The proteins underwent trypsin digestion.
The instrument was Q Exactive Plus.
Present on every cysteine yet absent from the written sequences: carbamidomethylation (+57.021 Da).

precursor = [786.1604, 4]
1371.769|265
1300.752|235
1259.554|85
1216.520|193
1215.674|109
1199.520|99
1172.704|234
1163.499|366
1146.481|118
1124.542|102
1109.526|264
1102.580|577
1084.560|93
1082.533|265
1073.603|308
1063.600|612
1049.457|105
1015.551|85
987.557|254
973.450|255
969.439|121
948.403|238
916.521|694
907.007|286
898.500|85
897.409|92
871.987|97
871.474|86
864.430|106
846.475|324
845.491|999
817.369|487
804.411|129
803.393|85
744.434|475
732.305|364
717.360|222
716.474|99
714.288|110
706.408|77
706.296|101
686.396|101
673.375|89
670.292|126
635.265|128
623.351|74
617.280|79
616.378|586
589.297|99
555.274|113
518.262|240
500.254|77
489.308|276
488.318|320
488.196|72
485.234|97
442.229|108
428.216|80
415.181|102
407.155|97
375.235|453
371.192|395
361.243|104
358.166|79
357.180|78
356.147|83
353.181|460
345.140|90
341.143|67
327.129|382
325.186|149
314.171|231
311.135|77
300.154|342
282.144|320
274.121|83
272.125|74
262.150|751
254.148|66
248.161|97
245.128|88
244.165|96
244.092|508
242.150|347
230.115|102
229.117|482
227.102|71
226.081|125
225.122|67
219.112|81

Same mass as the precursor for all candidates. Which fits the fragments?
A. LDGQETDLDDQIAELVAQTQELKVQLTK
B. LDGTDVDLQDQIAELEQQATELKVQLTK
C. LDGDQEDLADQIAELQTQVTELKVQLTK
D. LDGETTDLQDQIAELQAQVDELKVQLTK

Option D: LDGETTDLQDQIAELQAQVDELKVQLTK. Matched b and y ions per candidate: 5 for A, 5 for B, 5 for C and 17 for D.

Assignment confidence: 99%
Matched peaks:
- 229.12: b2+
- 248.16: y2+
- 314.17: internal IAE
- 353.18: internal ELQ-H2O
- 361.24: y3+
- 371.19: internal ELQ
- 415.18: b4+
- 428.22: internal DQIA
- 442.23: internal QIAE
- 485.23: internal LQDQ
- 489.31: y4+
- 617.28: b6+
- 686.40: y12++
- 714.29: b7-H2O+
- 716.47: y6+
- 732.31: b7+
- 871.47: y15++
- 898.50: y16-NH3++
- 907.01: y16++
- 973.45: b9+
- 1073.60: y9+
- 1172.70: y10+
- 1199.52: b11-NH3+
- 1216.52: b11+
- 1300.75: y11+
- 1371.77: y12+